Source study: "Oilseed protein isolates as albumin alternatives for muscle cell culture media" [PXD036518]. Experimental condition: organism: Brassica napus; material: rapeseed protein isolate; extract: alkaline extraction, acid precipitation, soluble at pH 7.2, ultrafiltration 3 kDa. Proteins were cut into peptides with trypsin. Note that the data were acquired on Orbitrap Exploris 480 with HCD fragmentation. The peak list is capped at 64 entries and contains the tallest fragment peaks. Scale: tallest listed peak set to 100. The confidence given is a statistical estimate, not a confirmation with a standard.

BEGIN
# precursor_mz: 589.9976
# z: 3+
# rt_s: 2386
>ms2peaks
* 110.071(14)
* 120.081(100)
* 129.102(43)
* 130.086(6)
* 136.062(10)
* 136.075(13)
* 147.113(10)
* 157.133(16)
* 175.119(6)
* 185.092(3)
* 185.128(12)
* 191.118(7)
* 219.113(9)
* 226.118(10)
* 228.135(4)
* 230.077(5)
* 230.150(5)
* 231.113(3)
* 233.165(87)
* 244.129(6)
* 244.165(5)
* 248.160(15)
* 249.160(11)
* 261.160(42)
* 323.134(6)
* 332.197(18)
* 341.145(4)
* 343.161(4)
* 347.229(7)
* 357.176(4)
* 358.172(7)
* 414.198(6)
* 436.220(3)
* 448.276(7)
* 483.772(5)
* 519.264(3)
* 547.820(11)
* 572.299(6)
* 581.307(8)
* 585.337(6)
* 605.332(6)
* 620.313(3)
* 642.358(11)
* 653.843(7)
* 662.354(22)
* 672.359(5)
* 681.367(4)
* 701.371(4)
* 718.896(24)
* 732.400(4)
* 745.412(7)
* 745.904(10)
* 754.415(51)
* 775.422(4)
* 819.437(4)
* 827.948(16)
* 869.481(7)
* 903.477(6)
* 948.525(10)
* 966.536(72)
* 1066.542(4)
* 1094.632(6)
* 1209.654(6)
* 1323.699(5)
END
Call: LFALNDKPNLGHTVTK (confidence 0.99)
Chemical formula: C80H130N22O23; Precursor mass error: +1.7 ppm; Share of listed intensity explained: 86%; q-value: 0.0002; Measured neutral mass: 1766.971 Da; Order not fixed by the main ion series: N9-L10
Identified fragments: 147.113 = y1, 248.160 = y2, 347.229 = y3, 448.276 = y4, 585.337 = y5, 642.358 = y6, 869.481 = y8, 966.536 = y9, 483.772 = y9++, 1094.632 = y10, 547.820 = y10++, 1209.654 = y11, 605.332 = y11++, 1323.699 = y12, 662.354 = y12++, 718.896 = y13++, 754.415 = y14++, 827.948 = y15++, 261.160 = b2, 332.197 = b3, 129.102 = y1-H2O, 130.086 = y1-NH3, 230.150 = y2-H2O, 948.525 = y9-H2O, 653.843 = y12-NH3++, 745.412 = y14-H2O++, 745.904 = y14-NH3++, 819.437 = y15-NH3++, 233.165 = a2, 157.133 = internal AL-CO, 185.128 = internal AL, 191.118 = internal FA-CO, 219.113 = internal FA, 228.135 = internal LN, 230.077 = internal ND, 244.129 = internal DK, 343.161 = internal LND, 358.172 = internal NDK, 414.198 = internal ALND, 519.264 = internal PNLGH, 620.313 = internal PNLGHT, 110.071 = immonium H, 120.081 = immonium F